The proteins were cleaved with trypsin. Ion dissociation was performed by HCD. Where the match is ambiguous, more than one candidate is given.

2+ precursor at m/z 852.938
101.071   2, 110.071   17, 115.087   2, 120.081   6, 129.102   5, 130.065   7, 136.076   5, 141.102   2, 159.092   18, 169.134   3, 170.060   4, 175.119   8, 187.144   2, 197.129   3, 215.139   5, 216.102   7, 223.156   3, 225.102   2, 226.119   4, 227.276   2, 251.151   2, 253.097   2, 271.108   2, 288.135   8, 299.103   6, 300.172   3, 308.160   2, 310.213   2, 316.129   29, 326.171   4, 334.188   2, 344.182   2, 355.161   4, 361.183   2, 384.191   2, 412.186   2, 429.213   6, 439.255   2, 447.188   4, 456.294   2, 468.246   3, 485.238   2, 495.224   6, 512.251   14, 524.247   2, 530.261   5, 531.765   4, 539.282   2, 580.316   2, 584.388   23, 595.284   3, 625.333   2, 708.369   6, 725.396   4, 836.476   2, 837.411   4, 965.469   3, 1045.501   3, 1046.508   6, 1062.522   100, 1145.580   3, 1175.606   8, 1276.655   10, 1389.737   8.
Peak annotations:
mz,ion
175.119,y1
361.183,y3
524.247,y4
595.284,y5
708.369,y6
837.411,y7
965.469,y8
1062.522,y9
531.765,y9^2+
1175.606,y10
1276.655,y11
1389.737,y12
316.129,b2
429.213,b3
530.261,b4
1045.501,y9-NH3
512.251,b4-H2O
625.333,b5-H2O
288.135,a2
187.144,internal LT-CO
197.129,internal LT-H2O
215.139,internal LT
226.119,internal PQ
326.171,internal ELT-H2O
344.182,internal ELT
355.161,internal PQE
468.246,internal IPQE
539.282,internal PQELA
101.071,imm. Q
136.076,imm. Y
159.092,imm. W
Potential peptides:
  WELTIPQELAYGER, 0.99
Mods: none
Molecular formula: C78H117N19O24
Theoretical neutral mass: 1703.8519 Da
Share of listed intensity explained: 66%
Residues whose order the peaks leave open: W1-E2, G12-E13